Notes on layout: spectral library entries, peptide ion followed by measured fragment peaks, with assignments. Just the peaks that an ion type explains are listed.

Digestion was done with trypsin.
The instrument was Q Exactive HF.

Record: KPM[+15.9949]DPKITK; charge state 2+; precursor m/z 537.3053
84.081	100	K-NH3 immonium
101.108	12	a1
129.102	74	y1-H2O
147.113	29	y1
226.154	7	b2
230.150	4	y2-H2O
248.160	13	y2
361.245	4	y3
473.257	15	y8²⁺
528.299	6	precursor-H2O²⁺
585.271	4	b5
698.352	3	int PM[+15.9949]DPKI
701.424	3	y6
713.363	4	b6
826.447	6	b7
848.457	7	y7
927.498	2	b8
945.507	17	y8
Assignment confidence: 0.99